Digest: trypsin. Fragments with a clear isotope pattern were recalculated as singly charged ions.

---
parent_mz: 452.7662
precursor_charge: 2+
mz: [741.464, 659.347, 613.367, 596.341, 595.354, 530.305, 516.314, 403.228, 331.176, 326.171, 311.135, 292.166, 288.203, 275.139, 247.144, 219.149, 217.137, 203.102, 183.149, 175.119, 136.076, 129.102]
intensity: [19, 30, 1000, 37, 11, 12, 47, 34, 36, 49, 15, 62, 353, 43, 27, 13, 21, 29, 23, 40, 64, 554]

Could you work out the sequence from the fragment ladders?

With m/z 452.7662 and charge 2+, the precursor has a neutral mass of 903.518 Da.

The y-ion series, read from the C-terminus, with a start of 19.018 (water plus a proton):
y1 175.119: +156.101 = R
y2 288.203: +113.084 = L/I
y3 403.228: +115.025 = D
y4 516.314: +113.086 = L/I
y5 613.367: +97.053 = P
y6 741.464: +128.097 = K
End of the y ladder to MH+: 163.06 = Y

Match: YKPLDLR, calculated mass 903.518 Da. The ladders do not distinguish L from I.

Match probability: 99%
Peak assignments: 175.119: y1+; 288.203: y2+; 403.228: y3+; 516.314: y4+; 613.367: y5+; 741.464: y6+; 292.166: b2+; 595.354: y5-H2O+; 596.341: y5-NH3+; 275.139: b2-NH3+; 326.171: internal PLD; 136.076: imm. Y